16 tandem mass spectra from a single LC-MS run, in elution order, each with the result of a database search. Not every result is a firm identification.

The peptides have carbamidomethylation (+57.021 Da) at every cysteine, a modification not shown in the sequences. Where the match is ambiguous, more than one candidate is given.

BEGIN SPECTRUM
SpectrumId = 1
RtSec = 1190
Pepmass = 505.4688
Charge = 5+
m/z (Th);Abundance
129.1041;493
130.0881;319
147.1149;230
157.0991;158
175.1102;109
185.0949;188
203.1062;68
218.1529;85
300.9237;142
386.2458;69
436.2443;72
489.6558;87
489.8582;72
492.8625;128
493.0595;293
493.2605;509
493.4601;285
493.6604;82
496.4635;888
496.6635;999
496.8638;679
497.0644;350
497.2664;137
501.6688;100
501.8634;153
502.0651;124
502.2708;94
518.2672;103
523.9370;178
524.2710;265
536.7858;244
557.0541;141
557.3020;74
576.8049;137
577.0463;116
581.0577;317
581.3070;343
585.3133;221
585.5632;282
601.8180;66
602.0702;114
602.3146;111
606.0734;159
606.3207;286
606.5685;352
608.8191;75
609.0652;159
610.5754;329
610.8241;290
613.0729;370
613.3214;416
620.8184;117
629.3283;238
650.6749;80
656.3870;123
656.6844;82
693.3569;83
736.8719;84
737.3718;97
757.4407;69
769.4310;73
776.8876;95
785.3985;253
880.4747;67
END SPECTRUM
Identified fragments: none made
Match: unassigned
Precursor neutral mass: 2522.308 Da

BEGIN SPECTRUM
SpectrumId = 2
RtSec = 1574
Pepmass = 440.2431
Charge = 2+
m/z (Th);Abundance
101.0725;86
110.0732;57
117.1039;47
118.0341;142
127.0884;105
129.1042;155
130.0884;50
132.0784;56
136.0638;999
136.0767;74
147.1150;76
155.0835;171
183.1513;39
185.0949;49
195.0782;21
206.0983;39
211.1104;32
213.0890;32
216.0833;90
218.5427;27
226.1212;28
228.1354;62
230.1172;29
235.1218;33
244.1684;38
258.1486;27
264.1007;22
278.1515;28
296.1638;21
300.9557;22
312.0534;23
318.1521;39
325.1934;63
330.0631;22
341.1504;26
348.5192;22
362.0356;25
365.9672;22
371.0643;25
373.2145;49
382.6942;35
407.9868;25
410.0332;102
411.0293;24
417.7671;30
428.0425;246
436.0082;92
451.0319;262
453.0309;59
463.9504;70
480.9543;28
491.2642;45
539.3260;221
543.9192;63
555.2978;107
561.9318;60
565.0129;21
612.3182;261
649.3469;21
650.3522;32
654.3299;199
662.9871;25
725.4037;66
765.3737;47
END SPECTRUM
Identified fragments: none made
Match: not identified
Precursor neutral mass: 878.472 Da

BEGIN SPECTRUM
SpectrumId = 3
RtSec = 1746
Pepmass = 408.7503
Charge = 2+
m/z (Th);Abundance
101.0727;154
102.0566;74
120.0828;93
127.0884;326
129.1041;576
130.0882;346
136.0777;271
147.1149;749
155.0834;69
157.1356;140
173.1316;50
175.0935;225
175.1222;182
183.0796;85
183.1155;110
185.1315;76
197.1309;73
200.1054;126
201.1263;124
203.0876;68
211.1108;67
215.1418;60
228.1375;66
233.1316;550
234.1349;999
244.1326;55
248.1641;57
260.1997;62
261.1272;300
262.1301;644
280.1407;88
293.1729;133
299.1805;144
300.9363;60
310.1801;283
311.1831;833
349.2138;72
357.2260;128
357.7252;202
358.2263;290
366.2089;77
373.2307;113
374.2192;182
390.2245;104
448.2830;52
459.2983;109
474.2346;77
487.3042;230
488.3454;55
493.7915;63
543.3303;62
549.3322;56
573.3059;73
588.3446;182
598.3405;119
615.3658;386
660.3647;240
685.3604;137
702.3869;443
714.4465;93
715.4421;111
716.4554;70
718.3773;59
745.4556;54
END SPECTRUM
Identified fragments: 129.1041 y1-H2O, 130.0882 y1-NH3, 147.1149 y1, 157.1356 a2, 185.1315 b2, 248.1641 y2, 349.2138 y3, 373.2307 y7²⁺, 448.2830 y4, 549.3322 y5, 745.4556 y7
Match: ALT(-18.01)TVTTK (confidence 0.40)
Precursor neutral mass: 815.486 Da

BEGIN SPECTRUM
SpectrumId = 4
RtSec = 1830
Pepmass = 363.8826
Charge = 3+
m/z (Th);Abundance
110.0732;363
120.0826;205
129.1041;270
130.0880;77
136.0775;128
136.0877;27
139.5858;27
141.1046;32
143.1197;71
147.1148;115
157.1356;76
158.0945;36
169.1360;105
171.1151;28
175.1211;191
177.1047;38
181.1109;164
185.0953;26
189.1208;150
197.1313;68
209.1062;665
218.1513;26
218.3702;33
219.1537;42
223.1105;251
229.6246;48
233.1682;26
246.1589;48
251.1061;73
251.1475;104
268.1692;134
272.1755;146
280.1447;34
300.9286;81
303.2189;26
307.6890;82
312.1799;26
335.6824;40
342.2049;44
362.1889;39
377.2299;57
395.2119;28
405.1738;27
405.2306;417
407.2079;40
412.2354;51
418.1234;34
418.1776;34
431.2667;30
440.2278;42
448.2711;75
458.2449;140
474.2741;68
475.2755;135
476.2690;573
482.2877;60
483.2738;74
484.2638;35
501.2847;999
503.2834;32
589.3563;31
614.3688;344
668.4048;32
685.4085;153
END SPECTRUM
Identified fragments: 110.0732 imm H, 143.1197 int. VA-CO, 158.0945 y1-NH3, 169.1360 int. PV-CO, 171.1151 int. VA, 175.1211 y1, 181.1109 a2, 185.0953 int. TT(-18.01), 197.1313 int. PV, 209.1062 b2, 246.1589 y2, 251.1475 y5²⁺, 268.1692 int. APV, 307.6890 y6²⁺, 405.2306 b4, 412.2354 y4-H2O, 448.2711 a5, 476.2690 b5, 483.2738 y5-H2O, 484.2638 y5-NH3, 501.2847 y5, 589.3563 b6, 614.3688 y6, 685.4085 y7
Match: HAPVALATT(-18.01)AR (confidence 0.45); HAPVALAT(-18.01)TAR (confidence 0.45)
Localization is not certain.
Protein's organism: Carnobacterium maltaromaticum; Precursor neutral mass: 1088.626 Da

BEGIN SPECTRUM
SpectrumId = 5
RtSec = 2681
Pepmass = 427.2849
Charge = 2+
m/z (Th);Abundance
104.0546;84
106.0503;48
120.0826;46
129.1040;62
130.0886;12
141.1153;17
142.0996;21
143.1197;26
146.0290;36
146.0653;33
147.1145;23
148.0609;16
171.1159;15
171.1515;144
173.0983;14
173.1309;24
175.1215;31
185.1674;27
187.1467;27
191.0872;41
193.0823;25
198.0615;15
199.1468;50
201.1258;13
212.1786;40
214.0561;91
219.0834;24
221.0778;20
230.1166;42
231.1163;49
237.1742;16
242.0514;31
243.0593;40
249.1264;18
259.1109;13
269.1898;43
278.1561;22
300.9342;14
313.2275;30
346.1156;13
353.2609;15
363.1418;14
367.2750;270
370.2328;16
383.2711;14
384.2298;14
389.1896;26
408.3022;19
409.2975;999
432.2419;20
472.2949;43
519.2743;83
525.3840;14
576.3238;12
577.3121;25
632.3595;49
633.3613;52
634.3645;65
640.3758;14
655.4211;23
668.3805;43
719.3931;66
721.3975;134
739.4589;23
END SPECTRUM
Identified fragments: none made
Match: unidentified
Precursor neutral mass: 852.555 Da

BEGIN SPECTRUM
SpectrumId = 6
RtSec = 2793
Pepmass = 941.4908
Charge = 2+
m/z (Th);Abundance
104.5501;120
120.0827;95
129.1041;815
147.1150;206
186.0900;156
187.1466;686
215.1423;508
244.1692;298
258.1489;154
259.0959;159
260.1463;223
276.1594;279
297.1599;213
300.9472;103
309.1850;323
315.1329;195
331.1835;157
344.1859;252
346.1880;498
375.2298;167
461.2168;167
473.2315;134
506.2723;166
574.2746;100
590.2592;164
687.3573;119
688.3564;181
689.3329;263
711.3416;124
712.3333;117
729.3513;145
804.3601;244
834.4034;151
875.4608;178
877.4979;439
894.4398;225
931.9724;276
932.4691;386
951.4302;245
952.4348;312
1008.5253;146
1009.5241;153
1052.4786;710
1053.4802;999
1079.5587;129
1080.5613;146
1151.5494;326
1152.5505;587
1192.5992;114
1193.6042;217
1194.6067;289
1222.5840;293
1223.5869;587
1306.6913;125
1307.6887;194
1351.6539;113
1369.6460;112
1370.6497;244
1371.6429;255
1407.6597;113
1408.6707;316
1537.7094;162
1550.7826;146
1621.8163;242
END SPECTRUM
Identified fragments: 129.1041 y1-H2O, 147.1150 y1, 258.1489 y2-H2O, 260.1463 b2, 276.1594 y2, 331.1835 b3, 375.2298 y3, 506.2723 y4, 574.2746 b5, 687.3573 b6, 688.3564 b6 iso1, 689.3329 y6-NH3, 894.4398 y8, 1192.5992 y11, 1193.6042 y11 iso1, 1194.6067 y11 iso2
Match: MKANELNALSTAEMVEK picked at isotope +3 (confidence 0.90)
Intensity explained: 22%; Protein's organism: Carnobacterium maltaromaticum; Precursor neutral mass: 1880.967 Da (M+3 peak)

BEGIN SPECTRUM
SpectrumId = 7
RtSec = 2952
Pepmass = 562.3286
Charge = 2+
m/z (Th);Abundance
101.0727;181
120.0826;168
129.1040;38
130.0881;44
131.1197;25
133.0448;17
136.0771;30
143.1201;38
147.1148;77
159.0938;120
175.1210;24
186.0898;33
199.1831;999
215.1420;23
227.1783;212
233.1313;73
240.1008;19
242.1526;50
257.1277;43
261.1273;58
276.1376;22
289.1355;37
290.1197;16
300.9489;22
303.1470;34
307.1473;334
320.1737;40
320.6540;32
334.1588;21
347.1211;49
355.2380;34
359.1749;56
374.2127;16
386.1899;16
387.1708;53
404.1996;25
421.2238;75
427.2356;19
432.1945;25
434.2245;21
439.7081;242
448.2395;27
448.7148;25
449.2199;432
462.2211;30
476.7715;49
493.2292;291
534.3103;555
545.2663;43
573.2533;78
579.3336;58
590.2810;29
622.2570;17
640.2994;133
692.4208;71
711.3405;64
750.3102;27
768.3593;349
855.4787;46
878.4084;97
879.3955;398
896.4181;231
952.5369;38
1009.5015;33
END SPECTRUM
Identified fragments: 101.0727 imm Q, 136.0771 imm Y, 143.1201 a2, 175.1210 y1, 476.7715 y7²⁺, 579.3336 y4, 692.4208 y5, 855.4787 y6, 952.5369 y7
Match: AVPYIYQIR picked at isotope +1 (confidence 0.80)
Precursor neutral mass: 1122.643 Da (M+1 peak)

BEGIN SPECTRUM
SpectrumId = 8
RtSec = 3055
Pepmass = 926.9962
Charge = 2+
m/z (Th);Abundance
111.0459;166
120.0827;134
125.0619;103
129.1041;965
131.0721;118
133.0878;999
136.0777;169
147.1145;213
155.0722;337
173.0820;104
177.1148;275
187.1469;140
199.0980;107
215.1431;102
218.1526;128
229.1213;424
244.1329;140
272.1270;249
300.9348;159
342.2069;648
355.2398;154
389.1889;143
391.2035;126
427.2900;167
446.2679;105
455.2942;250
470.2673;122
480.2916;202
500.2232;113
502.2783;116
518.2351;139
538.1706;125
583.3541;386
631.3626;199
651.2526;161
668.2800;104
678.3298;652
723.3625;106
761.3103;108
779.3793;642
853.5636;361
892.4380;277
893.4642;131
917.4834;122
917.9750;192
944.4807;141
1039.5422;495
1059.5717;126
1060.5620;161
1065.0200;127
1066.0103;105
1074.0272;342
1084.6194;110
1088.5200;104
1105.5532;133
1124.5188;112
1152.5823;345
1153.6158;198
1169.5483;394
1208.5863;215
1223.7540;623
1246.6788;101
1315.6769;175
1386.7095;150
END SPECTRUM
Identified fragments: 120.0827 imm F, 129.1041 y1-H2O, 147.1145 y1, 218.1526 y2, 244.1329 b2, 391.2035 b3, 446.2679 y4, 917.4834 parent-NH3²⁺, 1059.5717 y10
Match: DKFSQSVQEVASVDLAK picked at isotope +2 (confidence 0.50)
Precursor neutral mass: 1851.978 Da (M+2 peak)

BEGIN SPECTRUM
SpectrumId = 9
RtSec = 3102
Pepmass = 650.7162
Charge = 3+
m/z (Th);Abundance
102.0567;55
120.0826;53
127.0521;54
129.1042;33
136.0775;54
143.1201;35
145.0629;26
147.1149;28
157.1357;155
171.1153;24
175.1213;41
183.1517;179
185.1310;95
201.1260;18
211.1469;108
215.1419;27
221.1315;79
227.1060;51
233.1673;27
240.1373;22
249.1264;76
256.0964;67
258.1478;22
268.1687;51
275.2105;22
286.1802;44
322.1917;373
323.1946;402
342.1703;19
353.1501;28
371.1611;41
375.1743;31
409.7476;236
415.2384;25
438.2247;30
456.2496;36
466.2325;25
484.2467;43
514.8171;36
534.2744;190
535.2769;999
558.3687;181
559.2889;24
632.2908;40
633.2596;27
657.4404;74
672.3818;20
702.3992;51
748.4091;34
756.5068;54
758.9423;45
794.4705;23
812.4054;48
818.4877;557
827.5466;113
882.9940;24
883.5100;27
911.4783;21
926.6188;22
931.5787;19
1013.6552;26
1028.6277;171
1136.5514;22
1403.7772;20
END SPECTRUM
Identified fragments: 120.0826 imm F, 129.1042 y1-H2O, 147.1149 y1, 157.1357 a2, 185.1310 b2, 268.1687 b3-H2O, 275.2105 y2, 286.1802 b3, 415.2384 b4-H2O, 558.3687 y5, 657.4404 y6, 702.3992 y14²⁺, 756.5068 y7, 758.9423 y15²⁺, 827.5466 y8, 882.9940 y17²⁺, 926.6188 y9, 1013.6552 y10
Match: ALTFITDSSSVAVVPSVKK picked at isotope +1 (confidence 0.99)
Intensity explained: 20%; Protein's organism: Carnobacterium maltaromaticum; Precursor neutral mass: 1949.127 Da (M+1 peak)

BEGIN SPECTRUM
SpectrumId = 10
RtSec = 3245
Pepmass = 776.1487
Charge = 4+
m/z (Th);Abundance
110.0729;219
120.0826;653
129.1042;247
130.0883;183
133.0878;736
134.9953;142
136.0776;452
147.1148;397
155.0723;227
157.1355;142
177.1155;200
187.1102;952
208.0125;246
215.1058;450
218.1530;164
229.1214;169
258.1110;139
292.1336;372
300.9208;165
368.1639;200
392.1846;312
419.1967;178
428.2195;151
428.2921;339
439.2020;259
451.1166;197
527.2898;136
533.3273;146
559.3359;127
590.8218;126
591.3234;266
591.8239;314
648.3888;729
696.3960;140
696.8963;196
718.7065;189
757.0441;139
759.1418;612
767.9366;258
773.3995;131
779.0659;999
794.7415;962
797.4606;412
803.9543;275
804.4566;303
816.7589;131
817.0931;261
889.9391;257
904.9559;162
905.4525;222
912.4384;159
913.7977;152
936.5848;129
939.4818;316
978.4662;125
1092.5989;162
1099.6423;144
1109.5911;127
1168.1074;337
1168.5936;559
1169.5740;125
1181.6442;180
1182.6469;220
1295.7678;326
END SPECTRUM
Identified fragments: 110.0729 imm H, 120.0826 imm F, 129.1042 y1-H2O, 130.0883 y1-NH3, 136.0776 imm Y, 147.1148 y1, 187.1102 a2, 215.1058 b2, 292.1336 int. GYA, 368.1639 int. FGY, 419.1967 b4, 428.2195 int. PSDK, 439.2020 int. FGYA, 527.2898 int. PSDKV, 779.0659 y22³⁺, 797.4606 y8, 816.7589 y23³⁺, 817.0931 y23³⁺ iso1, 904.9559 y17²⁺, 905.4525 y17²⁺ iso1, 913.7977 y26³⁺, 1092.5989 y11, 1168.1074 y22²⁺
Match: DVFGYAIPSDKVGECWAISAHPNGPSVVK picked at isotope +1 (confidence 0.90)
Intensity explained: 42%; Protein's organism: Carnobacterium maltaromaticum; Precursor neutral mass: 3100.566 Da (M+1 peak)

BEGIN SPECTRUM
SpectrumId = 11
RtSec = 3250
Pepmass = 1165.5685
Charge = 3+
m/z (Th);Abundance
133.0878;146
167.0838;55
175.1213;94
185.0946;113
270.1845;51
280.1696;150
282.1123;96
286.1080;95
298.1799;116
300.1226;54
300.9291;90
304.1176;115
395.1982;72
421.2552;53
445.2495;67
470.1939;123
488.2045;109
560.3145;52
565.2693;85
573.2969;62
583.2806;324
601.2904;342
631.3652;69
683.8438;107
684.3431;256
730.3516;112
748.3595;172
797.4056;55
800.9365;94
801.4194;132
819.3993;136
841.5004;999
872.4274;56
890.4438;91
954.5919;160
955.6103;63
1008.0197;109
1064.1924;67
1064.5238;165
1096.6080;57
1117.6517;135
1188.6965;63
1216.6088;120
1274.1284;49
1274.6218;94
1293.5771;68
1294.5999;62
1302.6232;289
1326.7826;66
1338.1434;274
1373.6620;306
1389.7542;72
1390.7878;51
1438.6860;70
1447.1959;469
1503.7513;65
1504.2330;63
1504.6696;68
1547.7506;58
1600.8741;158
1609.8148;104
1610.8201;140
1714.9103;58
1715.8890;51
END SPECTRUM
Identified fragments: 167.0838 int. PS-H2O, 175.1213 y1, 185.0946 int. PS, 280.1696 int. PSI-H2O, 282.1123 int. SDP-H2O, 286.1080 b3-H2O, 298.1799 int. PSI, 300.1226 int. SDP, 304.1176 b3, 421.2552 y8²⁺, 445.2495 int. PSIF, 470.1939 b5-H2O, 488.2045 b5, 560.3145 y5, 573.2969 a6, 583.2806 b6-H2O, 601.2904 b6, 631.3652 y6, 730.3516 b7-H2O, 748.3595 b7, 800.9365 y16²⁺, 819.3993 b8, 841.5004 y8, 872.4274 b9-H2O, 890.4438 b9, 954.5919 y9, 1008.0197 y19²⁺, 1064.1924 y31³⁺, 1064.5238 y31³⁺ iso1, 1117.6517 y10, 1188.6965 y11, 1216.6088 y23²⁺, 1274.1284 y24²⁺, 1274.6218 y24²⁺ iso1, 1302.6232 y25²⁺, 1338.1434 y26²⁺, 1373.6620 y27²⁺, 1389.7542 y14, 1438.6860 y28-NH3²⁺, 1447.1959 y28²⁺, 1503.7513 y29²⁺, 1600.8741 y16, 1714.9103 y17
Match: TSDPSIFAAGDSCAVHYNPNGGSAYIPLATNAVR picked at isotope +1 (confidence 0.99)
Intensity explained: 78%; Protein's organism: Carnobacterium maltaromaticum; Precursor neutral mass: 3493.684 Da (M+1 peak)

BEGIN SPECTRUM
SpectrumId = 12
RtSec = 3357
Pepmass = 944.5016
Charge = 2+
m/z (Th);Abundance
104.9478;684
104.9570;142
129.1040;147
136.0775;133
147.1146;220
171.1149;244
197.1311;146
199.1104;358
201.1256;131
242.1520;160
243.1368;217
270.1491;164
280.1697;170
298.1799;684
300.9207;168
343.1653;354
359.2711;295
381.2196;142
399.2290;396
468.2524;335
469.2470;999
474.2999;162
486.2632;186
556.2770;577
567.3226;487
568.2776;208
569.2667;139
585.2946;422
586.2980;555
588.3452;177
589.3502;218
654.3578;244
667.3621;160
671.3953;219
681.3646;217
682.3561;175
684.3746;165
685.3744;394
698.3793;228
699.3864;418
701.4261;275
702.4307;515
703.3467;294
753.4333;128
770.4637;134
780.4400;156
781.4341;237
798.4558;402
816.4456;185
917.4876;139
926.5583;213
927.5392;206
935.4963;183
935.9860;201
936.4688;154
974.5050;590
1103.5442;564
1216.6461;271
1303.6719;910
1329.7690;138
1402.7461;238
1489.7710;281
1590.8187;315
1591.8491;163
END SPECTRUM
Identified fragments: 129.1040 y1-H2O, 147.1146 y1, 171.1149 a2, 197.1311 int. PV, 199.1104 b2, 201.1256 int. VT, 243.1368 int. IE, 280.1697 b3-H2O, 298.1799 b3, 381.2196 b4-H2O, 399.2290 b4, 468.2524 b5-H2O, 469.2470 y5, 486.2632 b5, 556.2770 y6, 567.3226 b6-H2O, 654.3578 b7-H2O, 703.3467 y7, 917.4876 y9, 935.4963 parent-H2O²⁺, 935.9860 parent-NH3²⁺, 974.5050 y10, 1103.5442 y11, 1216.6461 y12, 1303.6719 y13, 1402.7461 y14, 1489.7710 y15, 1590.8187 y16
Match: TPVTSVSIEGTLFSPAN(-17.03)GK (confidence 0.70)
Precursor neutral mass: 1886.989 Da

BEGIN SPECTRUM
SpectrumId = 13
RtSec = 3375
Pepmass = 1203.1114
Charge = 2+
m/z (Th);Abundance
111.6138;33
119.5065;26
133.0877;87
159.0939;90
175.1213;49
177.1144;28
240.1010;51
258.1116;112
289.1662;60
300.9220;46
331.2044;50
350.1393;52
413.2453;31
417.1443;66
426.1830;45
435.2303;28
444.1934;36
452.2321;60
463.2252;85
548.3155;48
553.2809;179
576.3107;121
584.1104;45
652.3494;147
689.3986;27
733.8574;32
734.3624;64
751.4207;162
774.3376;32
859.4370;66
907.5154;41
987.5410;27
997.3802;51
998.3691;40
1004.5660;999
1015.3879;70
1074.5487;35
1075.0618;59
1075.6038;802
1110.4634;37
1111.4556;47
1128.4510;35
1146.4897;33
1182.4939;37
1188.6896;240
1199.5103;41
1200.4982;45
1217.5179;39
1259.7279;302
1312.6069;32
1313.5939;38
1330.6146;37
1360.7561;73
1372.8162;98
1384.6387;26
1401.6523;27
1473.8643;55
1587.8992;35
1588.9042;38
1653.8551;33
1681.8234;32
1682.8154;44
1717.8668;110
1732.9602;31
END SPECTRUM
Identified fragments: 159.0939 imm W, 175.1213 y1, 240.1010 b2-H2O, 258.1116 b2, 289.1662 y2, 426.1830 b3-H2O, 444.1934 b3, 452.2321 y3, 553.2809 y4, 652.3494 y5, 751.4207 y6, 907.5154 y8, 987.5410 y9-NH3, 1004.5660 y9, 1015.3879 b9-H2O, 1074.5487 y20²⁺, 1075.6038 y10, 1146.4897 b10, 1188.6896 y11, 1199.5103 b11-H2O, 1200.4982 b11-NH3, 1217.5179 b11, 1259.7279 y12, 1312.6069 b12-H2O, 1313.5939 b12-NH3, 1330.6146 b12, 1372.8162 y13, 1401.6523 b13, 1473.8643 y14, 1588.9042 y15, 1732.9602 y17
Match: EQWNDGSN(+0.98)TLAIAPGVVVTYNR (confidence 0.65); EQWN(+0.98)DGSNTLAIAPGVVVTYNR (confidence 0.30)
Localization is not certain.
Protein's organism: Carnobacterium maltaromaticum; Precursor neutral mass: 2404.208 Da

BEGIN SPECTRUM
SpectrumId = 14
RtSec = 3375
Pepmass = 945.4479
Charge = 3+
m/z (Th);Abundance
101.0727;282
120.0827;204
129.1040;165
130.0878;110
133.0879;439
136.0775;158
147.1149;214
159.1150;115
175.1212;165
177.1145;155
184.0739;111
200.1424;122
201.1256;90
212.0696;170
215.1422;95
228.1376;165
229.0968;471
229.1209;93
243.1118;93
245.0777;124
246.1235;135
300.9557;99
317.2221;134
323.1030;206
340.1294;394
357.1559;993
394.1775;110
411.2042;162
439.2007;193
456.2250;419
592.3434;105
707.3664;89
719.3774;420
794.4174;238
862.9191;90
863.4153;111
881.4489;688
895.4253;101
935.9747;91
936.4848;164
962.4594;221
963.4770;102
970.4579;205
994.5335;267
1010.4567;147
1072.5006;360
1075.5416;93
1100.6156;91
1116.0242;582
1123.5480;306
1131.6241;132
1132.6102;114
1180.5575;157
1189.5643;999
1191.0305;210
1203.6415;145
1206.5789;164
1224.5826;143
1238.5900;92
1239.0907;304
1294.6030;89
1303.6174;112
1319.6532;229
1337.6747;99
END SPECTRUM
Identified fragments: 101.0727 imm Q, 120.0827 imm F, 136.0775 imm Y, 175.1212 y1, 200.1424 int. QV-CO, 212.0696 b2-NH3, 228.1376 int. QV, 229.0968 b2, 243.1118 int. NQ, 245.0777 int. DE, 340.1294 b3-NH3, 357.1559 b3, 439.2007 b4-NH3, 456.2250 b4, 719.3774 y5, 962.4594 y7, 970.4579 y15²⁺, 1072.5006 y17²⁺, 1075.5416 y8, 1116.0242 y18²⁺, 1180.5575 y19-H2O²⁺, 1189.5643 y19²⁺, 1203.6415 y9, 1239.0907 y20²⁺, 1294.6030 y21-NH3²⁺
Match: NNQVFSGFTDDEFEKIQDHMYLR picked at isotope +1 (confidence 0.99)
Intensity explained: 54%; Protein's organism: Carnobacterium maltaromaticum; Precursor neutral mass: 2833.322 Da (M+1 peak)

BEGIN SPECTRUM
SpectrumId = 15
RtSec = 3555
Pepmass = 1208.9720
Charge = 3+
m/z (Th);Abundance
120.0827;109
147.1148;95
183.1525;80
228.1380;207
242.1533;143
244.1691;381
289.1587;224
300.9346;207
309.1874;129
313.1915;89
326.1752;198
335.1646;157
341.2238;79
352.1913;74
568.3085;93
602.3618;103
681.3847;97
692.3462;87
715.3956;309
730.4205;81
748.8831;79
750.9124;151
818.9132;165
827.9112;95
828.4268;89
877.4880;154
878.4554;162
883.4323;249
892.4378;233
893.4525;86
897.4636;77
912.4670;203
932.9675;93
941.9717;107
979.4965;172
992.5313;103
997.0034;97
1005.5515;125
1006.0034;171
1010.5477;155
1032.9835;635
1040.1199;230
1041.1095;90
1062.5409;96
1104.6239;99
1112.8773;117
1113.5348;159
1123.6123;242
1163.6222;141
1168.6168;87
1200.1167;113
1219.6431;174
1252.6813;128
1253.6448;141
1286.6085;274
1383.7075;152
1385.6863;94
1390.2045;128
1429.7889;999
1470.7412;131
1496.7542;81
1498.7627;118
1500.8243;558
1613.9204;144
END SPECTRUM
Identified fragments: 120.0827 imm F, 147.1148 y1, 228.1380 int. VQ, 242.1533 int. QI, 244.1691 y2, 313.1915 int. QIA, 326.1752 int. PID, 341.2238 int. VQI, 602.3618 y6, 715.3956 y13²⁺, 730.4205 y7, 748.8831 b13²⁺, 750.9124 y14²⁺, 818.9132 b15-H2O²⁺, 827.9112 b15²⁺, 877.4880 y8, 883.4323 b16-H2O²⁺, 892.4378 b16²⁺, 897.4636 b8, 932.9675 b17-H2O²⁺, 941.9717 b17²⁺, 992.5313 b9-H2O, 997.0034 b18-H2O²⁺, 1005.5515 y9, 1006.0034 b18²⁺, 1010.5477 b9, 1062.5409 b19²⁺, 1104.6239 y10, 1123.6123 b10, 1219.6431 y11, 1252.6813 b11, 1429.7889 y13, 1496.7542 b13, 1498.7627 y28-H2O²⁺, 1500.8243 y14, 1613.9204 y15
Match: YPVLHDATIIEEDGTEVQIAPIDVQFQSASLPK picked at isotope +1 (confidence 0.98)
Intensity explained: 60%; Protein's organism: Carnobacterium maltaromaticum; Precursor neutral mass: 3623.894 Da (M+1 peak)

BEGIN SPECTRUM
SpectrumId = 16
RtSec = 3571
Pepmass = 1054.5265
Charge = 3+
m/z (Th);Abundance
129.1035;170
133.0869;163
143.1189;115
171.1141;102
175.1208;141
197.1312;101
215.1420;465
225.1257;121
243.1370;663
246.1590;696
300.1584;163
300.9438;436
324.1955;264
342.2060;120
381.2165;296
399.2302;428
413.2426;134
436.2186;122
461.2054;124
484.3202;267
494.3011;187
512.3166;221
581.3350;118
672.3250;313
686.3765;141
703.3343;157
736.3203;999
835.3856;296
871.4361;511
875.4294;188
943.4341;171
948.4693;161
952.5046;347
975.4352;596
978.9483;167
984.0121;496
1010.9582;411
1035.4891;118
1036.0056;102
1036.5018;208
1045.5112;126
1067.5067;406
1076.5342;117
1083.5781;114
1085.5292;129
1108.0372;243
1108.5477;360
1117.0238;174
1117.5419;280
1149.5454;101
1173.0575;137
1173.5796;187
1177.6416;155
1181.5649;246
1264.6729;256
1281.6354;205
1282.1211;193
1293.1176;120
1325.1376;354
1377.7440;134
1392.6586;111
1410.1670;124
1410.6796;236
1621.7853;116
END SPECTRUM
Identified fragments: 143.1189 int. GI-CO, 171.1141 int. GI, 175.1208 y1, 197.1312 int. VP, 215.1420 a2, 225.1257 b2-H2O, 243.1370 b2, 246.1590 y2, 324.1955 b3-H2O, 342.2060 b3, 381.2165 b4-H2O, 399.2302 b4, 413.2426 int. EVLA, 484.3202 a5, 494.3011 b5-H2O, 512.3166 b5, 581.3350 b6-H2O, 672.3250 y6-CH4SO, 686.3765 b7, 736.3203 y6, 835.3856 y7, 943.4341 y17-CH4SO²⁺, 948.4693 y8, 975.4352 y17²⁺, 978.9483 y18-CH4SO²⁺, 1010.9582 y18²⁺, 1067.5067 y19²⁺, 1108.0372 y20-H2O²⁺, 1108.5477 y20-H2O²⁺ iso1, 1117.0238 y20²⁺, 1173.0575 y21-NH3²⁺, 1181.5649 y21²⁺, 1281.6354 y23²⁺, 1325.1376 y24²⁺, 1410.1670 y26²⁺, 1410.6796 y26²⁺ iso1
Match: ELVGISSLEVLAGNCQGANHYIVPM(+15.99)MDAR picked at isotope +1 (confidence 0.45); ELVGISSLEVLAGNCQGANHYIVPMM(+15.99)DAR picked at isotope +1 (confidence 0.40)
Localization is not certain.
Protein's organism: Carnobacterium maltaromaticum; Precursor neutral mass: 3160.558 Da (M+1 peak)

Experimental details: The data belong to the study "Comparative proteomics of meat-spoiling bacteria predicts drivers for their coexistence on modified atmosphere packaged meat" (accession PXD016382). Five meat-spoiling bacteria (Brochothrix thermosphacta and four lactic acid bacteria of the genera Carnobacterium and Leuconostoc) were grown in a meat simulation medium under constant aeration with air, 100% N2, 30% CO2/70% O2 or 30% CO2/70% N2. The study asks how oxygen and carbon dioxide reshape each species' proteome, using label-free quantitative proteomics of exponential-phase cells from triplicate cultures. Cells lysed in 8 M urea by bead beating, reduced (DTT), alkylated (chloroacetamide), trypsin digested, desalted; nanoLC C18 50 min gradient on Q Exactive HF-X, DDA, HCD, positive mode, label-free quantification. Experimental condition: material: bacterial cells; medium: meat simulation medium; time: exponential growth phase. Proteolytic enzyme: trypsin. The instrument in this experiment was Q Exactive HF-X; ions were fragmented by HCD.